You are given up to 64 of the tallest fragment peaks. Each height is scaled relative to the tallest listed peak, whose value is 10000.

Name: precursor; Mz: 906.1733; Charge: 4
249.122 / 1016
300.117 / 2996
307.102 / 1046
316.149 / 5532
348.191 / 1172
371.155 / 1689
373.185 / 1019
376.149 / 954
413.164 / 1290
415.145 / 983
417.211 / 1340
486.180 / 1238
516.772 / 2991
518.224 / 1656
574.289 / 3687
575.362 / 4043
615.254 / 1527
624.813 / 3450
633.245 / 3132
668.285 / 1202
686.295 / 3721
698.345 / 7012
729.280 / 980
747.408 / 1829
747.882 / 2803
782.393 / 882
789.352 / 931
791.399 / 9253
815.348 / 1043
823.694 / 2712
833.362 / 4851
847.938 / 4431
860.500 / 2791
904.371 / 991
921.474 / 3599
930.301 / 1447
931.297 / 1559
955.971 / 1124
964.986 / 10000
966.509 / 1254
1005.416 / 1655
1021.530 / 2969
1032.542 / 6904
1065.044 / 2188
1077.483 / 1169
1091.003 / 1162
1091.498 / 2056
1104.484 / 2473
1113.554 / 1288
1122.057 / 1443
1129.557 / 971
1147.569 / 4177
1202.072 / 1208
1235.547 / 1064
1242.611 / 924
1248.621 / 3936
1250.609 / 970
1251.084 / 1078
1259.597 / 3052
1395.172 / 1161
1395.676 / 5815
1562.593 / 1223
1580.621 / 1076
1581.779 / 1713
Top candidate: SLDPSDAFN(deam)GVDC(cam)NSLSFLSVFTDGDLGDSGKRK
Estimated probability: 0.95
Modified residues: deamidation on N9 and carbamidomethylation on C13 | Mass error: +1.8 ppm | Bond coverage: 22 of 33 | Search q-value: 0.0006 | Measured neutral mass: 3620.664 Da | Order not fixed by the main ion series: S1-D3, P4-D6, N9-G10, G25-D26, G28-D29, S30-K34
Explained peaks:
249.122 / 1016 "int FT"
300.117 / 2996 "int DPS"
307.102 / 1046 "?"
316.149 / 5532 "b3"
348.191 / 1172 "int LSF"
371.155 / 1689 "int PSDA"
373.185 / 1019 "?"
376.149 / 954 "?"
413.164 / 1290 "?"
415.145 / 983 "int DPSD"
417.211 / 1340 "?"
486.180 / 1238 "?"
516.772 / 2991 "y10^2"
518.224 / 1656 "int PSDAF"
574.289 / 3687 "y11^2"
575.362 / 4043 "y5"
615.254 / 1527 "b6"
624.813 / 3450 "y12^2"
633.245 / 3132 "?"
668.285 / 1202 "b7-H2O"
686.295 / 3721 "b7"
698.345 / 7012 "y13^2"
729.280 / 980 "?"
747.408 / 1829 "y7"
747.882 / 2803 "y14^2"
782.393 / 882 "y15-H2O^2"
789.352 / 931 "?"
791.399 / 9253 "y15^2"
815.348 / 1043 "b8-H2O"
823.694 / 2712 "?"
833.362 / 4851 "b8"
847.938 / 4431 "y16^2"
860.500 / 2791 "y8"
904.371 / 991 "?"
921.474 / 3599 "y17^2"
930.301 / 1447 "?"
931.297 / 1559 "?"
955.971 / 1124 "y18-H2O^2"
964.986 / 10000 "y18^2"
966.509 / 1254 "?"
1005.416 / 1655 "b10"
1021.530 / 2969 "y19^2"
1032.542 / 6904 "y10"
1065.044 / 2188 "y20^2"
1077.483 / 1169 "?"
1091.003 / 1162 "?"
1091.498 / 2056 "?"
1104.484 / 2473 "b11"
1113.554 / 1288 "y21-NH3^2"
1122.057 / 1443 "y21^2"
1129.557 / 971 "y11-H2O"
1147.569 / 4177 "y11"
1202.072 / 1208 "y22^2"
1235.547 / 1064 "?"
1242.611 / 924 "?"
1248.621 / 3936 "y12"
1250.609 / 970 "y23-H2O^2"
1251.084 / 1078 "y23-NH3^2"
1259.597 / 3052 "y23^2"
1395.172 / 1161 "y26^2"
1395.676 / 5815 "y13"
1562.593 / 1223 "b15-H2O"
1580.621 / 1076 "b15"
1581.779 / 1713 "y15"

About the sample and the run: The study's record names Homo sapiens and Mus musculus. The sample was digested using trypsin. Tandem mass spectra were obtained on Q Exactive.